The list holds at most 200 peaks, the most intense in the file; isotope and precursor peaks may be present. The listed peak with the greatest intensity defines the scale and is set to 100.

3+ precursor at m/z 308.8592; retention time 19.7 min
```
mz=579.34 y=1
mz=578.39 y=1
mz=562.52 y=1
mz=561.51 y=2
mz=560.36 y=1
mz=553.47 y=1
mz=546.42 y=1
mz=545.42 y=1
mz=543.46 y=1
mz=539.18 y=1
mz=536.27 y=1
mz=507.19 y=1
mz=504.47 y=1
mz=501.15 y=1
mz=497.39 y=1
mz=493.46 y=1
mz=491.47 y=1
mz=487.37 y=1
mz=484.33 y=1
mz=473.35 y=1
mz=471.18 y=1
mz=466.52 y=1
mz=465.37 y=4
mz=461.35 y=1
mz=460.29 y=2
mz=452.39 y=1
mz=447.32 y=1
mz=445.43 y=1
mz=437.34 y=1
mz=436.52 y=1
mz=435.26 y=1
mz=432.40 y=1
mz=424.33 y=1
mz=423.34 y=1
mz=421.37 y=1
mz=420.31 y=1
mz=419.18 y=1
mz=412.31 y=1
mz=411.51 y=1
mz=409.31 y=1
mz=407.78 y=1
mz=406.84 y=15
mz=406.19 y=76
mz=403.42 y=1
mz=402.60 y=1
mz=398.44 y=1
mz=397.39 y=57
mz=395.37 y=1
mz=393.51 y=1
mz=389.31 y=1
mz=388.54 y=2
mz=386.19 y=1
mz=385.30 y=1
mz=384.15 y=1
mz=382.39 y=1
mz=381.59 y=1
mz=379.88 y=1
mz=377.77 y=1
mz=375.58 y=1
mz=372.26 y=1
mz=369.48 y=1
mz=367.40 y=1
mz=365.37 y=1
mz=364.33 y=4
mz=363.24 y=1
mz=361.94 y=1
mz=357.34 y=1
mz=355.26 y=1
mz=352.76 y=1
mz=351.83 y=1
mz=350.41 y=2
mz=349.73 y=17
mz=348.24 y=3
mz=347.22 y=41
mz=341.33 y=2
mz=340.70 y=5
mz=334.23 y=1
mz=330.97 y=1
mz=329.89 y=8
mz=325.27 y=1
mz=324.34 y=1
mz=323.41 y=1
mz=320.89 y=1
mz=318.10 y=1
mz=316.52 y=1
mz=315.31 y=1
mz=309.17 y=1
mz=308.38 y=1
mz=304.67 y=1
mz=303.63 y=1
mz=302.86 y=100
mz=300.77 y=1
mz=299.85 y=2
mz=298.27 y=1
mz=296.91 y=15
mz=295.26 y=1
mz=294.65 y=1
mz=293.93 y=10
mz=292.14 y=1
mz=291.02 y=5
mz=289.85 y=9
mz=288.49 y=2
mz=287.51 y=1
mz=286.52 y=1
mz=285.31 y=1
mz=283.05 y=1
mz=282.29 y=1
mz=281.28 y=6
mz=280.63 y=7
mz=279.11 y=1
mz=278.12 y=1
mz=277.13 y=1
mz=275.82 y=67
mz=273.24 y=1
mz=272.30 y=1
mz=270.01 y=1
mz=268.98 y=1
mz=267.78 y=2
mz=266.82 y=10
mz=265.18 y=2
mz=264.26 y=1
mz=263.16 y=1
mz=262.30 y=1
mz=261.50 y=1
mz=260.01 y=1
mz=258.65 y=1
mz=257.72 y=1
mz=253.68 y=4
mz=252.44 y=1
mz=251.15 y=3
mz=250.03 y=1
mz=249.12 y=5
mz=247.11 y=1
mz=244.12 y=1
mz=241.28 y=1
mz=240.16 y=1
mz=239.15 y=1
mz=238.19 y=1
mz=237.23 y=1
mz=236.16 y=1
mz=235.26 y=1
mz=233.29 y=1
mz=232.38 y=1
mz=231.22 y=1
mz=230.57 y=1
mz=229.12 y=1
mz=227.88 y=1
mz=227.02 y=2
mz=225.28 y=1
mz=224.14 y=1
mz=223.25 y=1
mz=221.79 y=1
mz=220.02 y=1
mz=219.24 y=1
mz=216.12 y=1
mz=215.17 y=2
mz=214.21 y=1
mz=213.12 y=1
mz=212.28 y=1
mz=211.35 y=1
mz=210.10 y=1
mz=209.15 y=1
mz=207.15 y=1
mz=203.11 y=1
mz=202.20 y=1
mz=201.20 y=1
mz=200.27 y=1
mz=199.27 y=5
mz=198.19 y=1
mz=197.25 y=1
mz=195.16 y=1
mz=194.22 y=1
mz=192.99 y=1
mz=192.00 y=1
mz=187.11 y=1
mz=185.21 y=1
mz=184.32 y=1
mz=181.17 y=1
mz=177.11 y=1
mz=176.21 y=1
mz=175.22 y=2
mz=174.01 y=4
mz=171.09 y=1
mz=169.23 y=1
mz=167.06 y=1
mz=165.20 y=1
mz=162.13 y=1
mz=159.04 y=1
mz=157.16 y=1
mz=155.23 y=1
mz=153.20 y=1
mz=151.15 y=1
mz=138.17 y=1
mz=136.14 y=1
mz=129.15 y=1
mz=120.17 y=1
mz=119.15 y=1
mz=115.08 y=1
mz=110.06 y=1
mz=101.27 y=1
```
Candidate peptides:
1. LLHTIATR, probability 99%
Chemical formula: C41H73N13O11
Mass error: +0.6 ppm
Intensity explained: 56%
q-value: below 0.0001
Protein match: Uncharacterized protein (NWMN_2223, A0A0H3KA32)
Protein's organism: Staphylococcus aureus
Order not fixed by the main ion series: A6-R8
Assigned peaks: p-H2O(3+) = 302.86 | y(7)(2+) = 406.19 | y(7)-H2O(2+) = 397.39 | y(3) = 347.22 | y(6)(2+) = 349.73 | b(5)(2+) = 289.85 | a(2) = 199.27 | y(6)-H2O(2+) = 340.70 | b(4) = 465.37 | b(3) = 364.33 | y(5) = 561.51 | b(3) M+1 = 365.37 | y(5) M+1 = 562.52 | b(4) M+1 = 466.52

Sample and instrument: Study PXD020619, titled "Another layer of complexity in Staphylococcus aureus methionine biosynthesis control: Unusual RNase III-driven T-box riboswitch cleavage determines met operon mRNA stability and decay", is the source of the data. The specimen is from Staphylococcus aureus subsp. aureus str. Newman. Sample details: strain: Newman; material: cells; medium: chemically defined medium without methionine; treatment: methionine addition after methionine deprivation; dose: 10 mM methionine; time: 240 min after methionine addition; method: Orbitrap Elite, label-free. Proteolysis was carried out with trypsin. The method of fragmentation was CID. The fragment scans are low resolution (about ±0.5 m/z).